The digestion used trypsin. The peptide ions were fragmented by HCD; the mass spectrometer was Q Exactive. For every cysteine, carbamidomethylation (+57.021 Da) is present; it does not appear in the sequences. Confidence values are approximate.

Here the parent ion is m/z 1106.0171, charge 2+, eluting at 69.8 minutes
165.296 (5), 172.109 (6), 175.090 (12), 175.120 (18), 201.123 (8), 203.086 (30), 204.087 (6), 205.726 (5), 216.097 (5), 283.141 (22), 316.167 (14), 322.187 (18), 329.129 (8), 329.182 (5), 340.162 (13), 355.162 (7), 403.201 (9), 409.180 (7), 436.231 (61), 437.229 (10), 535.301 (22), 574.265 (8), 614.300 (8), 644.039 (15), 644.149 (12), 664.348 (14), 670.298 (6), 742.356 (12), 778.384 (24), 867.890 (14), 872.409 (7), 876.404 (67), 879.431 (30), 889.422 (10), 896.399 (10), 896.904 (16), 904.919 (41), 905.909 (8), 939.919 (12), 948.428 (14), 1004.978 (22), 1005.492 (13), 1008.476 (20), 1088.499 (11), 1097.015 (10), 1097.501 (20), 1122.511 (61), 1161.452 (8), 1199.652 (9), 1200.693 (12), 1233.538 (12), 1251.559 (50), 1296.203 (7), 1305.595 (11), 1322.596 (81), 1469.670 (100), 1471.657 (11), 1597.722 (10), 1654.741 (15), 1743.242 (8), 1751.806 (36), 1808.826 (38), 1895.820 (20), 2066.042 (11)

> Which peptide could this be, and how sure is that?
- AMLSGPGQFAENETNEVNFR (high)

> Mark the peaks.
m/z 175.120: y1
m/z 322.187: y2
m/z 436.231: y3
m/z 535.301: y4
m/z 664.348: y5
m/z 778.384: y6
m/z 879.431: y7
m/z 1008.476: y8
m/z 1122.511: y9
m/z 1251.559: y10
m/z 1322.596: y11
m/z 1469.670: y12
m/z 1597.722: y13
m/z 1654.741: y14
m/z 1751.806: y15
m/z 876.404: y15²⁺
m/z 1808.826: y16
m/z 904.919: y16²⁺
m/z 948.428: y17²⁺
m/z 1004.978: y18²⁺
m/z 203.086: b2
m/z 316.167: b3
m/z 403.201: b4
m/z 614.300: b7
m/z 742.356: b8
m/z 889.422: b9
m/z 1233.538: y10-H2O
m/z 867.890: y15-NH3²⁺
m/z 896.399: y16-NH3²⁺
m/z 939.919: y17-NH3²⁺
m/z 872.409: b9-NH3
m/z 175.090: a2
m/z 1097.015: precursor-H2O²⁺
m/z 1097.501: precursor-NH3²⁺
m/z 201.123: internal LS
m/z 216.097: internal TN
m/z 283.141: internal PGQ
m/z 340.162: internal GPGQ
m/z 896.904: y16-NH3²⁺ isotope

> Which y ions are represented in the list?
y1, y2, y3, y4, y5, y6, y7, y8, y9, y10, y11, y12, y13, y14, y15, y16, y17 and y18.

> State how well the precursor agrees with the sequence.
We calculate m/z 1106.0104, so the error is +6.1 ppm.